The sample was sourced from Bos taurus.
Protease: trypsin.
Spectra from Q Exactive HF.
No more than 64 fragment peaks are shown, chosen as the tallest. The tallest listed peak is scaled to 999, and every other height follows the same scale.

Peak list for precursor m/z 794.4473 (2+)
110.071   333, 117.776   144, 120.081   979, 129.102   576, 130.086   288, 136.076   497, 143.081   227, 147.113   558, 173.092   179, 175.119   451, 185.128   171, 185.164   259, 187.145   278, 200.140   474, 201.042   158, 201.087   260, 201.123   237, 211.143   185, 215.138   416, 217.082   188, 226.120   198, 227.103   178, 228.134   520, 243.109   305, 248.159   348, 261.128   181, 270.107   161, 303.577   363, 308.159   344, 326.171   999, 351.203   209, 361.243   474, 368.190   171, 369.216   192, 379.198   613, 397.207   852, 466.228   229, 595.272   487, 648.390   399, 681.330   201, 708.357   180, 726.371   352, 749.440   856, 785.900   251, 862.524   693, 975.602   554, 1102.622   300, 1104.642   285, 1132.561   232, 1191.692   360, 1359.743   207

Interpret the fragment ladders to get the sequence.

Neutral mass 1586.880 Da (precursor m/z 794.4473, 2+).

y ions: C-terminus first, starting mass water plus a proton (19.018):
y1 147.113: +128.095 = K
y2 248.159: +101.046 = T
y3 361.243: +113.084 = L/I
y 648.390: +287.147 = a gap that could be C(+71.04) + L/I, or M + R
y 749.440: +101.050 = T
y 862.524: +113.084 = L/I
y 975.602: +113.078 = L/I
y 1104.642: +129.040 = E
y 1191.692: +87.050 = S
Last y ion to MH+: 396.20 = residues not identified by this step

b series, N-terminal end first, starting from the mass of a proton (1.007):
b 326.171: +325.164 = residues not identified by this step
b 397.207: +71.036 = A
b 726.371: +329.164 = residues not identified by this step

That gives [325.164]ASELLT[287.147]LTK; these steps do not settle the rest. Read L as L or I.

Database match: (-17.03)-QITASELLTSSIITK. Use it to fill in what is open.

(-17.03)-QIT accounts for the 325.164 gap (calc. 325.164).
SSI accounts for the 287.147 gap (calc. 287.148).
Its calculated mass is 1586.877 Da, and the precursor gives 1586.880.

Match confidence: firm
Fragment annotation:
326.17	b3
749.44	y7
397.21	b4
862.52	y8
379.20	b4-H2O
129.10	y1-H2O
147.11	y1
975.60	y9
595.27	b6-H2O
361.24	y3
215.14	internal IT
648.39	y6
1191.69	y11
726.37	b7
248.16	y2
308.16	b3-H2O
130.09	y1-NH3
1104.64	y10
187.15	internal IT-CO
201.12	internal SI
466.23	b5-H2O
217.08	internal SE
708.36	b7-H2O
173.09	internal TA